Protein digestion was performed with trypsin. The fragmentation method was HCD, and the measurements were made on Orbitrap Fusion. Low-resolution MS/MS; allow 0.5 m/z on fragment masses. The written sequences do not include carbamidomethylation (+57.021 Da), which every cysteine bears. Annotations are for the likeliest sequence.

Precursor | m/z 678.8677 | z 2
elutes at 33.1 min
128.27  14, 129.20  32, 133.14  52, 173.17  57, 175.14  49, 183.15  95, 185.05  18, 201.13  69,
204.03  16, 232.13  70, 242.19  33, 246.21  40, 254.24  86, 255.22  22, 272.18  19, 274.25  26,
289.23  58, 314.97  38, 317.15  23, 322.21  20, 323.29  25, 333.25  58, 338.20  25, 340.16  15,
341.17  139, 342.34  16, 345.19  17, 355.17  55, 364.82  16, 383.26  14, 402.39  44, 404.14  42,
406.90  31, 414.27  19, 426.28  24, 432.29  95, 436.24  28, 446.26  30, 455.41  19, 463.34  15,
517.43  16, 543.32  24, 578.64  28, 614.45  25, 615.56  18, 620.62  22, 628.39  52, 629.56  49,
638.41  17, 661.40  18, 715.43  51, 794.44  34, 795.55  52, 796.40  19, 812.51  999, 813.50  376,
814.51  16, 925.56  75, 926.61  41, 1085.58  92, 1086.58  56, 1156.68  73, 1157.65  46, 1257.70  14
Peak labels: 173.17 = a2; 175.14 = y1; 183.15 = b2-H2O; 201.13 = b2; 254.24 = b3-H2O; 272.18 = b3; 274.25 = y2; 402.39 = y3; 404.14 = a4; 406.90 = y7(2+); 432.29 = b4; 543.32 = y9(2+); 614.45 = a6; 628.39 = y5; 715.43 = y6; 794.44 = y7-H2O; 795.55 = y7-NH3; 796.40 = y7-NH3 isotope; 812.51 = y7; 813.50 = y7 isotope; 925.56 = y8; 926.61 = y8 isotope; 1085.58 = y9; 1086.58 = y9 isotope; 1156.68 = y10; 1157.65 = y10 isotope
Best hit: VTACIPSPEKVR, probability 99%
Modified residues: only the fixed ones; Matched intensity: 70%; Backbone bonds with an ion: 9 of 11; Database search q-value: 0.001; Observed mass: 1355.721 Da; Order taken from the database: V1-T2, P8-E9